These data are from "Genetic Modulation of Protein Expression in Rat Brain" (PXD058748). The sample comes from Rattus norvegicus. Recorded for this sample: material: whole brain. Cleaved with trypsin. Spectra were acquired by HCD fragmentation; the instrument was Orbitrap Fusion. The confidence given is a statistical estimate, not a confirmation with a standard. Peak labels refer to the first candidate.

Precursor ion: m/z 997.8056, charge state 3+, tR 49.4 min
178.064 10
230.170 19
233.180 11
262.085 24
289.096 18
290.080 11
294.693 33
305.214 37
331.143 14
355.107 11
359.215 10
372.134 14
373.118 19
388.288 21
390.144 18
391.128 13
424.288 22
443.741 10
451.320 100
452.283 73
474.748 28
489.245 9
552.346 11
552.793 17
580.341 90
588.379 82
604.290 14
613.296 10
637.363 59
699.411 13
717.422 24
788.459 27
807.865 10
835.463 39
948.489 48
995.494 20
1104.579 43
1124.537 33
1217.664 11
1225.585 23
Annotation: 262.085 internal TC[+57.0215]; 289.096 internal C[+57.0215]Q; 290.080 internal C[+57.0215]E; 294.693 y2++; 305.214 intact tag; 331.143 internal C[+57.0215]LG; 359.215 y3++; 372.134 internal TC[+57.0215]Q-H2O; 373.118 internal TC[+57.0215]E-H2O; 390.144 internal TC[+57.0215]Q; 391.128 internal TC[+57.0215]E; 424.288 a1; 451.320 y1; 452.283 b1; 474.748 y5++; 552.346 a2; 552.793 y7++; 580.341 b2; 588.379 y2; 637.363 b3; 699.411 y3-H2O; 717.422 y3; 788.459 y4; 835.463 b5; 948.489 y5; 995.494 b6; 1104.579 y7; 1124.537 b7; 1217.664 y8; 1225.585 b8
Matches:
1) [+304.2071]-FQGPTC[+57.0215]ETC[+57.0215]QTC[+57.0215]LGVC[+57.0215]AEHK[+304.2071]	very high
PTMs: a TMTpro tag on the N-terminus, carbamidomethylation on C6, carbamidomethylation on C9, carbamidomethylation on C12, carbamidomethylation on C16 and a TMTpro tag on K20 | Molecular formula: C112[13C]14H201N31[15N]4O40S4 | Matched intensity: 89% | Bonds covered: 14 of 19 | Residues the ladder does not order: P4-T5, C9-C12, G14-V15